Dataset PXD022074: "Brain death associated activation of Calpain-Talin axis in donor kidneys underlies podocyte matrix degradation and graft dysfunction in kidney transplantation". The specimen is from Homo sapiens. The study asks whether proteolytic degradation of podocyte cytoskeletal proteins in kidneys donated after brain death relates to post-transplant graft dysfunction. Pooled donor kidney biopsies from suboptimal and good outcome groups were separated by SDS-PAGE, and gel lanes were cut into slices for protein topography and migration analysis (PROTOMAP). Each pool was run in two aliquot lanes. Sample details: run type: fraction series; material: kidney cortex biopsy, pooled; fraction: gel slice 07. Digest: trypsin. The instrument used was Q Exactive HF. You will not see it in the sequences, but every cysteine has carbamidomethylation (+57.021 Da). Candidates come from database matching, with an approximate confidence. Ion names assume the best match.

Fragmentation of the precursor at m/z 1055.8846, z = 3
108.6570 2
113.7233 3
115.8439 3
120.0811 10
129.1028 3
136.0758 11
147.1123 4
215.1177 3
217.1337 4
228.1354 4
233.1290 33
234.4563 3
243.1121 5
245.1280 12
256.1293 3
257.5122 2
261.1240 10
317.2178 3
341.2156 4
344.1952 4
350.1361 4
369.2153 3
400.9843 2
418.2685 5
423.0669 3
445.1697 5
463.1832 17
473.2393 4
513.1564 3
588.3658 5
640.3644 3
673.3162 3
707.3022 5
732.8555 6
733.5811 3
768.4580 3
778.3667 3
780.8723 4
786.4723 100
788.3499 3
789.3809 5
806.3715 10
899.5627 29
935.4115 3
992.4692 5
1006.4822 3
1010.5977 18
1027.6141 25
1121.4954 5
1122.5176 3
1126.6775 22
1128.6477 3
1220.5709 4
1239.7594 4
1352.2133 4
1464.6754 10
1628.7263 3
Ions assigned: [(147.1123, "y1"), (317.2178, "y3"), (418.2685, "y4"), (588.3658, "y6"), (786.4723, "y8"), (899.5627, "y9"), (1027.6141, "y10"), (1126.6775, "y11"), (1239.7594, "y12"), (1352.2133, "y25(2+)"), (261.1240, "b2"), (463.1832, "b4"), (707.3022, "b6"), (806.3715, "b7"), (935.4115, "b8"), (1464.6754, "b13"), (789.3809, "b14(2+)"), (129.1028, "y1-18"), (768.4580, "y8-18"), (1010.5977, "y10-17"), (243.1121, "b2-18"), (445.1697, "b4-18"), (788.3499, "b7-18"), (780.8723, "b14-17(2+)"), (233.1290, "a2"), (217.1337, "int. PF-28"), (228.1354, "int. NL"), (245.1280, "int. PF"), (256.1293, "int. PTG"), (341.2156, "int. IVQ"), (344.1952, "int. PFV"), (350.1361, "int. FSD"), (369.2153, "int. LPTG"), (473.2393, "int. PFVE"), (673.3162, "int. PFVEAE"), (120.0811, "imm F"), (136.0758, "imm Y")]
Peptide: (ac)-AFSDPFVEAEKSNLAYDIVQLPTGLTGIK - 0.85; other - 0.15
Mods: acetylation on the N-terminus | Formula: C145H225N33O46 | Calculated mass: 3164.6281 Da | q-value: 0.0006 | Neutral mass: 3164.632 Da | Residues whose order the peaks leave open: A1-F2, S3-D4, P5-F6, A9-N13, A15-D17, P22-T23, G24-L25, G27-I28